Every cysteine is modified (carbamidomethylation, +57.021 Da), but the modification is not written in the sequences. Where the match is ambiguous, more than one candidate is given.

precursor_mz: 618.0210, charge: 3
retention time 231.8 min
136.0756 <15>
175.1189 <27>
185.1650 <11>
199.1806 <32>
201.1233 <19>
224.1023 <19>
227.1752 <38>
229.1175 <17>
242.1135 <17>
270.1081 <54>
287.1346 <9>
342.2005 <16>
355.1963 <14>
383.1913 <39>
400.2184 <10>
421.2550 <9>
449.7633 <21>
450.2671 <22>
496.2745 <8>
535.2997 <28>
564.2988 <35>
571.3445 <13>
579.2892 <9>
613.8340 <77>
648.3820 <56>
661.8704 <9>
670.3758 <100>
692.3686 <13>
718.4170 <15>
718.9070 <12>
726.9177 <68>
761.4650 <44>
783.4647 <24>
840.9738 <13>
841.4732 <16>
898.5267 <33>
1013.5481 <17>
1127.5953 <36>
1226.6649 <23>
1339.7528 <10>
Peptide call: [Carbamyl]-KDILLVNDHLLNFVR, probability 0.99
Mods: carbamylation on the N-terminus | Monoisotopic mass: 1851.0367 Da | Precursor mass error: +2.4 ppm | Share of listed intensity explained: 86% | From protein: Sister chromatid cohesion protein PDS5 homolog B (PDS5B, Q9NTI5) | Species: Homo sapiens | Measured neutral mass: 1851.041 Da
Peaks accounted for: 175.1189 y1, 421.2550 y3, 535.2997 y4, 648.3820 y5, 761.4650 y6, 898.5267 y7, 449.7633 y7^2, 1013.5481 y8, 1127.5953 y9, 564.2988 y9^2, 1226.6649 y10, 613.8340 y10^2, 1339.7528 y11, 670.3758 y11^2, 726.9177 y12^2, 783.4647 y13^2, 840.9738 y14^2, 287.1346 b2, 400.2184 b3, 270.1081 b2-NH3, 383.1913 b3-NH3, 496.2745 b4-NH3, 199.1806 internal-IL-CO, 201.1233 internal-DI-CO, 227.1752 internal-IL, 229.1175 internal-DI, 342.2005 internal-DIL, 450.2671 y7^2 13C, 841.4732 y14^2 13C

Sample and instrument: Derived from Homo sapiens. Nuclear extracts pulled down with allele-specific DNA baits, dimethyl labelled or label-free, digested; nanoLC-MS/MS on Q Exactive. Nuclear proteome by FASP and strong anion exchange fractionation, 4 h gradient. Recorded for this sample: strain: LoVo. The enzyme used for digestion was trypsin. The spectra were recorded with HCD fragmentation.